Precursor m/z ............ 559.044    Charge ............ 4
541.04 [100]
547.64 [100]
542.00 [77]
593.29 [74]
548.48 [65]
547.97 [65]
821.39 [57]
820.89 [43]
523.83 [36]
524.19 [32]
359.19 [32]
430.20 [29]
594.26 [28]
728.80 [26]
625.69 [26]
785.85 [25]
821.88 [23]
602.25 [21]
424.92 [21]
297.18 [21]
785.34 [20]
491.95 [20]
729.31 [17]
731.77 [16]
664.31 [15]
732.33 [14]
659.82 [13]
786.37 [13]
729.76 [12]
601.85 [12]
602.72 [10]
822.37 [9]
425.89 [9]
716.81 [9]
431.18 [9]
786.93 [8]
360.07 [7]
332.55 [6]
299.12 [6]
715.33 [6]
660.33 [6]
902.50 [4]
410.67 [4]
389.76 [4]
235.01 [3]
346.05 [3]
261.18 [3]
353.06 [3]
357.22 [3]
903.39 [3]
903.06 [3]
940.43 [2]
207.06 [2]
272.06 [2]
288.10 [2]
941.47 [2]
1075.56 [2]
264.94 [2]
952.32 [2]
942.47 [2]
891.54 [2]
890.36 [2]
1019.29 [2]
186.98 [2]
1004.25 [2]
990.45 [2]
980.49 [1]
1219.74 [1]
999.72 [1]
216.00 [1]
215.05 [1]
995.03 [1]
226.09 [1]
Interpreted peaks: 272.06 [y2]; 359.19 [y3]; 430.20 [y4]; 593.29 [y5]; 664.31 [y6]; 728.80 [b13(2+)]; 785.85 [b14(2+)]; 524.19 [b14(3+)]; 821.39 [b15(2+)]; 547.64 [b15(3+)]; 902.50 [b16(2+)]; 602.25 [b16(3+)]; 625.69 [b17(3+)]; 297.18 [y5(2+) or b3-17]; 360.07 [y3 isotope]; 431.18 [y4 isotope]; 594.26 [y5 isotope]
Leading candidate: VITHLHGMENIPNLAYASPR (90%)
Mods: none; Chemical formula: C99H157N29O28S; Calculated monoisotopic mass: 2232.1474 Da; Bonds covered: 6 of 19; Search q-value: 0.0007; Stretches of unproven order: V1-N13, P19-R20

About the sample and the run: The sample was prepared from Saccharomyces cerevisiae. Conditions of this sample: material: Rad3-protein A immunoprecipitate (TFIIH) from whole-cell extract; medium: CSM minus leucine; extract: IgG pull-down, TEV elution, trypsin digest. The digestion used trypsin. What were the spectra measured on? Orbitrap Eclipse. Expect fragment mass errors of up to 0.5 m/z.